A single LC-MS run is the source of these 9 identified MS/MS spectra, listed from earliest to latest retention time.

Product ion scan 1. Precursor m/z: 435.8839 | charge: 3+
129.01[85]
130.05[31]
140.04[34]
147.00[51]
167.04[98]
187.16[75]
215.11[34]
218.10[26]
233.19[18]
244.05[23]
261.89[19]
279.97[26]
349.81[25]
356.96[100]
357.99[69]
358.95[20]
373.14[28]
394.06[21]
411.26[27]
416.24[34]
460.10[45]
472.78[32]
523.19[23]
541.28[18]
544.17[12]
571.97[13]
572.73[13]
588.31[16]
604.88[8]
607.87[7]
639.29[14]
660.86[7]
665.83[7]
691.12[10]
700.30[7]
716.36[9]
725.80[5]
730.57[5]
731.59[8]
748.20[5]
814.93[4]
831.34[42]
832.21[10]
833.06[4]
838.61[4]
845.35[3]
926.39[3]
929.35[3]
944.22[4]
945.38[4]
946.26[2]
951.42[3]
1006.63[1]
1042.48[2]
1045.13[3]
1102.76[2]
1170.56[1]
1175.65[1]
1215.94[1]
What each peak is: y1+ +K = 147.00 | y3+ +PE = 373.14 | y3++ = 187.16 | y4+ +S = 460.10 | y5+ +K = 588.31 | y6+ +Q = 716.36 | y7+ +D = 831.34 | y7++ = 416.24 | y8+ +L = 944.22 | y8++ = 472.78 | y9++ +T = 523.19 | y1-H2O+ = 129.01 | y6-H2O++ = 349.81 | y8-H2O+ = 926.39 | b6-H2O+ = 700.30 | y7+ isotope = 832.21
Ranked matches:
#1 EMTLDQKSPEK [confident, 99%]

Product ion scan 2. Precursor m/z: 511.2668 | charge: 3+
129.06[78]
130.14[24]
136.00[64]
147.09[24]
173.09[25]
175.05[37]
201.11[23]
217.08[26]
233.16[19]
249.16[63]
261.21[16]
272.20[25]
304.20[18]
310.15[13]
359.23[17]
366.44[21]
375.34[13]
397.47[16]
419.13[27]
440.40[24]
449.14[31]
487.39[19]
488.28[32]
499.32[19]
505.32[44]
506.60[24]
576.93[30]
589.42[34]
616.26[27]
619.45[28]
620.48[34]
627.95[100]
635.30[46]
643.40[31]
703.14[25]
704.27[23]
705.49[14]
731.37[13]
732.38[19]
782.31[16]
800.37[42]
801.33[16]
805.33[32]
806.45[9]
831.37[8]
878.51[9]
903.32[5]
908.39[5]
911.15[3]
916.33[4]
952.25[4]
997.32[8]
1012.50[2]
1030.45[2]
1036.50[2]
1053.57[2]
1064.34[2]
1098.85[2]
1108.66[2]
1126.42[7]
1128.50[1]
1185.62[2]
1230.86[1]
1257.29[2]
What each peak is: y1+ +R = 175.05 | y3+ +AL = 359.23 | y4+ +E = 488.28 | y5+ +Q = 616.26 | y7+ +PS = 800.37 | y8++ +P = 449.14 | b6+ = 635.30 | b7+ +P = 732.38 | b7++ = 366.44 | b9+ +PS = 916.33 | y8-H2O++ = 440.40 | prec-H2O+++ = 505.32 | y7+ isotope = 801.33
Ranked matches:
#1 SPAHELPPSQEALR [confident, 99%]

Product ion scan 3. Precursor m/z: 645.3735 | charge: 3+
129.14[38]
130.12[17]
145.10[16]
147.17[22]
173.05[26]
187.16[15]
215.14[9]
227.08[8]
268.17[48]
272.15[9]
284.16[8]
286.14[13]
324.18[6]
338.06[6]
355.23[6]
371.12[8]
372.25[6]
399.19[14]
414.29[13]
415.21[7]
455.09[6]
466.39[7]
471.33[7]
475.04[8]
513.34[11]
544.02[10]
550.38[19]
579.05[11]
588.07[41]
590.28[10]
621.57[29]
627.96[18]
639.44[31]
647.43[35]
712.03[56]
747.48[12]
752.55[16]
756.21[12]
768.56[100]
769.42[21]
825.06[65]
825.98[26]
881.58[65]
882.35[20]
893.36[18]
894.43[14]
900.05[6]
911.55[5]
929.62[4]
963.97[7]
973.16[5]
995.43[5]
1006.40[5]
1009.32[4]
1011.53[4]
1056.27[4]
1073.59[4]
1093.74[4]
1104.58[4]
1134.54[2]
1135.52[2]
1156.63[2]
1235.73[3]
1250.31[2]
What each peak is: y1+ +K = 147.17 | y4+ +PGL = 414.29 | y10+ = 1156.63 | y10++ = 579.05 | y11++ +H = 647.43 | y12++ +E = 712.03 | y12+++ = 475.04 | y13++ +L = 768.56 | y14++ +L = 825.06 | y14+++ = 550.38 | y15++ +L = 881.58 | y15+++ = 588.07 | b2+ +AT = 173.05 | b3+ +L = 286.14 | b4+ +L = 399.19 | b9+ = 1006.40 | y1-H2O+ = 129.14 | y8-NH3+ = 911.55 | b3-H2O+ = 268.17 | a2+ = 145.10 | prec-H2O+++ = 639.44
Ranked matches:
#1 ATLLLEHVERKETPGLK [confident, 99%]

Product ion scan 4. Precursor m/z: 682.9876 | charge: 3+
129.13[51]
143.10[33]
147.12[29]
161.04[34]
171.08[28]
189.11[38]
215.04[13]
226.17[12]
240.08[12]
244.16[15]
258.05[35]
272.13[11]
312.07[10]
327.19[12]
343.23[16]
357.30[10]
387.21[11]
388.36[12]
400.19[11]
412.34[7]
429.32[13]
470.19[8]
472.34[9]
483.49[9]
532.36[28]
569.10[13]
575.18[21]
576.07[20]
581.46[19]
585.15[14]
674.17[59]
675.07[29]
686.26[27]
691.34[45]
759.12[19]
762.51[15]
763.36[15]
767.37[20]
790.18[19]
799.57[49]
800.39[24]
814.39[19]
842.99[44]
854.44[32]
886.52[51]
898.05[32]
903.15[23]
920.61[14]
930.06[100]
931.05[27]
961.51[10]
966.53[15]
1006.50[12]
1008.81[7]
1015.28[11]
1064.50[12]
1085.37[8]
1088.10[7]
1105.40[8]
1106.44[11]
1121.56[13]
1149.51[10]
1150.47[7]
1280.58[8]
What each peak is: y2+ +PR = 272.13 | y3+ +A = 343.23 | y6+ +PM(+15.99)V = 686.26 | y7+ +K = 814.39 | y8+ +F = 961.51 | y10+ +ST = 1149.51 | y10++ = 575.18 | y11+ +M = 1280.58 | y12++ +T = 691.34 | y14++ +SE = 799.57 | y15++ +S = 842.99 | y16++ +S = 886.52 | y17++ +S = 930.06 | b2+ +ST = 189.11 | b8+ = 767.37 | b9+ +M = 898.05 | b2-H2O+ = 171.08 | b3-H2O+ = 258.05 | a2+ = 161.04 | y10+ isotope = 1150.47
Ranked matches:
#1 STSSSSETMSTFKPM(+15.99)VAPR [confident, 99%]

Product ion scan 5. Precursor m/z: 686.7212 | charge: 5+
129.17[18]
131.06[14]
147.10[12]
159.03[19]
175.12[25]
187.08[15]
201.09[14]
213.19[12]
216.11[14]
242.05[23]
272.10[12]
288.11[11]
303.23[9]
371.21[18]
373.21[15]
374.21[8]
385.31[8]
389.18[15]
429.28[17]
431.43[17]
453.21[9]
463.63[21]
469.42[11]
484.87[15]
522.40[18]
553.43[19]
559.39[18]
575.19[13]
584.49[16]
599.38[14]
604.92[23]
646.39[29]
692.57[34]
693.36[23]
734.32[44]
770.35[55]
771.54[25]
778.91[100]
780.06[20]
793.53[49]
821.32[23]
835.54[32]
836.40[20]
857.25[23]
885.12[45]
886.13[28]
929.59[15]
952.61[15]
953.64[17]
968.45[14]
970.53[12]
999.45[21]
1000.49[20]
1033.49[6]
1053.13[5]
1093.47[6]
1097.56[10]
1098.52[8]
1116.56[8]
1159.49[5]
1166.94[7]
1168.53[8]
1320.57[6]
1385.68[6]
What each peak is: y1+ +R = 175.12 | y2+ +K = 303.23 | y5+ +EIM(+15.99) = 692.57 | y6+ +E = 821.32 | y7+ +F = 968.45 | y7++ = 484.87 | y8+ +E = 1097.56 | y9+ +A = 1168.53 | y15++ = 885.12 | y21+++ = 793.53 | b2+ +AS = 159.03 | b11++ = 604.92 | b14++ +DSG = 734.32 | b15+++ +P = 522.40 | b23++ = 1166.94 | y23-H2O+++ = 835.54 | b3-H2O+ = 242.05 | a2+ = 131.06 | y8+ isotope = 1098.52
Ranked matches:
#1 ASTPYNHHGSRDSGPPPSTVSEAEFEEIM(+15.99)KR [confident, 99%]

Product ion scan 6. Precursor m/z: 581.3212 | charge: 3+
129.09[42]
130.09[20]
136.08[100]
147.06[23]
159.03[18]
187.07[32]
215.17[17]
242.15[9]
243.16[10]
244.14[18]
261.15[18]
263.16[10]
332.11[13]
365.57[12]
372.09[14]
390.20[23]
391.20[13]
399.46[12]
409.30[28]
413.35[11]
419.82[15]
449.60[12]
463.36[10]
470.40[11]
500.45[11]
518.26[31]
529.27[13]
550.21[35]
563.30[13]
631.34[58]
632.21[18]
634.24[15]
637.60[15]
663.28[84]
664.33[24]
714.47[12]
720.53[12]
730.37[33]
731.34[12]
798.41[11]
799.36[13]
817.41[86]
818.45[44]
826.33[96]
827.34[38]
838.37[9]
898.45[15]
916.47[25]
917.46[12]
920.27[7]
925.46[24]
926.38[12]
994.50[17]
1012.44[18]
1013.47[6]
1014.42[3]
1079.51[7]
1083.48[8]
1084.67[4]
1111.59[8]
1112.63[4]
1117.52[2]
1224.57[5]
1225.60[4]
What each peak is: y1+ +K = 147.06 | y3+ +GG = 261.15 | y4+ +E = 390.20 | y5+ +K = 518.26 | y6+ +L = 631.34 | y7+ +V = 730.37 | y7++ = 365.57 | y8+ +S = 817.41 | y8++ = 409.30 | y9+ +V = 916.47 | y10+ +Y = 1079.51 | b4+ = 550.21 | b5+ +I = 663.28 | b5++ = 332.11 | b6+ +Y = 826.33 | b7+ +V = 925.46 | b7++ = 463.36 | b8+ +S = 1012.44 | b9+ +V = 1111.59 | b10+ +L = 1224.57 | y1-H2O+ = 129.09 | y2-NH3+ = 187.07 | y3-H2O+ = 243.16 | y4-H2O+ = 372.09 | y9-H2O+ = 898.45 | a9+ = 1083.48 | y7+++ or y3-NH3+ = 244.14 | b14++ or a6+ = 798.41 | imm(Y) = 136.08 | y6+ isotope = 632.21 | b5+ isotope = 664.33 | y7+ isotope = 731.34 | y8+ isotope = 818.45 | b6+ isotope = 827.34 | y9+ isotope = 917.46 | b7+ isotope = 926.38 | b8+ isotope = 1013.47 | b9+ isotope = 1112.63 | b10+ isotope = 1225.60
Ranked matches:
#1 TRYEIYVSVLKEGGK [confident, 99%]

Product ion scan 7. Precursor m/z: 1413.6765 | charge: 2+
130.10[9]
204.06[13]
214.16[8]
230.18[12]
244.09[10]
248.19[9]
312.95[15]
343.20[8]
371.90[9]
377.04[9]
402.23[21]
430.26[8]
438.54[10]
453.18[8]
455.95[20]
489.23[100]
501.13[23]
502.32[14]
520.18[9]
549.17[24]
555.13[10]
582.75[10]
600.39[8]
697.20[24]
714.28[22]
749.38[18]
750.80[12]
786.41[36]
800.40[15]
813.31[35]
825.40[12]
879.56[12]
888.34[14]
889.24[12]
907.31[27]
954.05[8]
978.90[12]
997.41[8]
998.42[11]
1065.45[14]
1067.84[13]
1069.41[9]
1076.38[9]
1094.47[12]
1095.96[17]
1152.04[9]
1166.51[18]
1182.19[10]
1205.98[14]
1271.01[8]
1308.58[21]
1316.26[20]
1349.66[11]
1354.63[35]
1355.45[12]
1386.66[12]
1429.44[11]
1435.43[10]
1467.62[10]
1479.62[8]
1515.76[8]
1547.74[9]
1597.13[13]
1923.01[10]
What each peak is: y2+ +TK = 248.19 | y3+ +E = 377.04 | y5+ +TA = 549.17 | y7+ +SL = 749.38 | y10+ +STQ = 1065.45 | y11+ +T = 1166.51 | y13+ +ST = 1354.63 | b4+ = 402.23 | b5+ +V = 501.13 | b7+ +VN = 714.28 | b8+ +V = 813.31 | y1-NH3+ = 130.10 | y19-H2O++ = 998.42 | b7-NH3+ = 697.20 | y13+ isotope = 1355.45
Ranked matches:
#1 ASENVVNVNTTEDVSTTSTQSLTAETK [confident, 99%]

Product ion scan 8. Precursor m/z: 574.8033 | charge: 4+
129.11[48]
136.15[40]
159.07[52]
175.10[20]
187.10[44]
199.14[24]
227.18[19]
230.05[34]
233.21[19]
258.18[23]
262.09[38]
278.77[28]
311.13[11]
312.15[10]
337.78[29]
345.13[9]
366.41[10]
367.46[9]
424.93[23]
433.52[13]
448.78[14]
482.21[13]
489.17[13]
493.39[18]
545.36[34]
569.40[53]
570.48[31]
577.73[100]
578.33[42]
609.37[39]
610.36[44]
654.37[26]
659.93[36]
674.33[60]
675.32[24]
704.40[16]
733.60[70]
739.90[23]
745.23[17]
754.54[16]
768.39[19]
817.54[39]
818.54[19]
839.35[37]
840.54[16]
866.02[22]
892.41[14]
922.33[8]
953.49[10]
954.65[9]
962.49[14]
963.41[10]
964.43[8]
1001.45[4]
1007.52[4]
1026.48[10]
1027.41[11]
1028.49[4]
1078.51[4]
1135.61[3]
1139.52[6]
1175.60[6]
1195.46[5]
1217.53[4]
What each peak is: y1+ +R = 175.10 | y2+ +S = 262.09 | y6+ = 674.33 | y6++ = 337.78 | y7+ +A = 745.23 | y8+ +F = 892.41 | y9++ +A = 482.21 | b2+ +QT = 230.05 | b3-H2O+ = 311.13 | b9-NH3+ = 962.49 | y6+ isotope = 675.32
Ranked matches:
#1 QTVVSVHDLPEKAFAPSLDSR [confident, 99%]

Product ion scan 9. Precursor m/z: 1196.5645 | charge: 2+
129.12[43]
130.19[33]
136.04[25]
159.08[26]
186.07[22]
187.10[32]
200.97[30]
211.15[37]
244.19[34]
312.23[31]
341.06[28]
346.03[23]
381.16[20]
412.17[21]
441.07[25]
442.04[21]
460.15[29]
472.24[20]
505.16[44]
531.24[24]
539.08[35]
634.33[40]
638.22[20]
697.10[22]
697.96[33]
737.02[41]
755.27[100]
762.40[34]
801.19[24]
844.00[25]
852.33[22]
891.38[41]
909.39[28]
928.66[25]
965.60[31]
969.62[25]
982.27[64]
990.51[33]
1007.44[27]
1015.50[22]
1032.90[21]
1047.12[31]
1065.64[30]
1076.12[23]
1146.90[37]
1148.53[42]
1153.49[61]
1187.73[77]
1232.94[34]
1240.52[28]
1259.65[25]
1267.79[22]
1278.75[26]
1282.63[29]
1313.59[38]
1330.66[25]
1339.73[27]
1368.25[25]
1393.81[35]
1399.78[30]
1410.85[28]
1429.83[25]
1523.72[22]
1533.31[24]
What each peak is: y4+ = 505.16 | y5+ +E = 634.33 | y6+ +K = 762.40 | y7+ +E = 891.38 | y8+ +V = 990.51 | y9+ +Y = 1153.49 | y10+ +E = 1282.63 | y12+ +LQ = 1523.72 | b3+ +(-17.03)-QLS = 312.23 | b4+ +E = 441.07 | b7+ +ENA = 755.27 | b9+ +NL = 982.27 | y1-H2O+ = 129.12 | b8-NH3+ = 852.33 | prec-H2O++ = 1187.73 | imm(Y) = 136.04
Ranked matches:
#1 (-17.03)-QLSEENANLQEYVEKETQEK [confident, 99%]

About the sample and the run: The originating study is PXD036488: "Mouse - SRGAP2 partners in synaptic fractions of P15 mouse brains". This sample is of Mus musculus origin. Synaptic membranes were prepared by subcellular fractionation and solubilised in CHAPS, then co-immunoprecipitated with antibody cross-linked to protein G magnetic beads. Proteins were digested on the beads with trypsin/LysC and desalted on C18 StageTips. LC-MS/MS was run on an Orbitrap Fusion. Digestion of the proteins employed trypsin. Spectra were recorded on Orbitrap Fusion using HCD fragmentation. Fragment tolerance: 0.5 m/z.